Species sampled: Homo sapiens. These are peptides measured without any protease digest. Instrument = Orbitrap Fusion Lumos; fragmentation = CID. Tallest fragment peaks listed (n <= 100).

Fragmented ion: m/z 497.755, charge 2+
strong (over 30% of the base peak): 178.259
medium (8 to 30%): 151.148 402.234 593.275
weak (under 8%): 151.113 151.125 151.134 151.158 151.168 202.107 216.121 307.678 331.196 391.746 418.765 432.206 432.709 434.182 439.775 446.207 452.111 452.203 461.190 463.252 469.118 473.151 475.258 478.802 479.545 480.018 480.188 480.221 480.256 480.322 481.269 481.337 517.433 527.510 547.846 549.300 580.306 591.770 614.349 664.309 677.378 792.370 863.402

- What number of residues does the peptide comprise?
  It contains 9 residues.

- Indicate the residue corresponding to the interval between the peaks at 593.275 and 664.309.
  The spacing comes out at 71.034. That corresponds to alanine (A), residue mass 71.037.

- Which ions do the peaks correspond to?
  * 331.196 = y(3) +QAL
* 402.234 = y(4) +A
* 549.300 = y(5) +F
* 446.207 = b(4)
* 593.275 = b(5) +F
* 664.309 = b(6) +A
* 792.370 = b(7) +Q
* 863.402 = b(8) +A

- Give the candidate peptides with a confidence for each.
  GQM[Oxidation]IFAQAL, almost certain, 99%